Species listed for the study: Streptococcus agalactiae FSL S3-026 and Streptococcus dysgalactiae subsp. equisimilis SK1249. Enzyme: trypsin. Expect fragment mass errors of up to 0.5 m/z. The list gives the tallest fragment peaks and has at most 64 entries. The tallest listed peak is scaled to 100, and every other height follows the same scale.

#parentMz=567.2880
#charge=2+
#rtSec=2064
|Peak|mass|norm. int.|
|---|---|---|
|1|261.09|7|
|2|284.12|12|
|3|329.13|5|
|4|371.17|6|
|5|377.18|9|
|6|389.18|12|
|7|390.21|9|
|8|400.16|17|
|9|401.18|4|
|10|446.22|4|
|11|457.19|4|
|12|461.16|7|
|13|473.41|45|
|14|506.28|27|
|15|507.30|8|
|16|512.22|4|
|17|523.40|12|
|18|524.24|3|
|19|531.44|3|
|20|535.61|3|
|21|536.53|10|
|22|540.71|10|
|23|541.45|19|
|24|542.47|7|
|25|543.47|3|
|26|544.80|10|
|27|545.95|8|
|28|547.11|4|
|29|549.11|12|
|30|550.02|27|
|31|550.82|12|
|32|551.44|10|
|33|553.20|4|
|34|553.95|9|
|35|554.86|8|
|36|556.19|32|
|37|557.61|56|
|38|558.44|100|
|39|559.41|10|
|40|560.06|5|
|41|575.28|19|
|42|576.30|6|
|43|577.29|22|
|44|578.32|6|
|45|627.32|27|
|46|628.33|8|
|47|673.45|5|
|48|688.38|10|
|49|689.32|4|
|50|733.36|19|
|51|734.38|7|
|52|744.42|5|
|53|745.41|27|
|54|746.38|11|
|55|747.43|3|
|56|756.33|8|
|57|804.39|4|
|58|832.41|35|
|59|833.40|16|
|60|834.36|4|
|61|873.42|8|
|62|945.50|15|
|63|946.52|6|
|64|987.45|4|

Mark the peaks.
261.09 y2, 390.21 y3, 461.16 y4, 575.28 y5, 688.38 y6, 745.41 y7, 832.41 y8, 945.50 y9, 473.41 y9(2+), 389.18 b4, 446.22 b5, 673.45 b7, 744.42 b8, 873.42 b9, 987.45 b10, 284.12 b3-H2O, 371.17 b4-H2O, 558.44 p-H2O(2+), 576.30 y5 iso1, 689.32 y6 iso1, 746.38 y7 iso1, 833.40 y8 iso1, 946.52 y9 iso1

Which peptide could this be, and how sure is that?
1. STLSGINAENK [90%]

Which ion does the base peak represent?
The peak at m/z 558.44 is assigned to p-H2O(2+), which represents the whole peptide after loss of water.

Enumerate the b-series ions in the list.
b4, b5, b7, b8, b9 and b10.

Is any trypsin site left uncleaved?
None.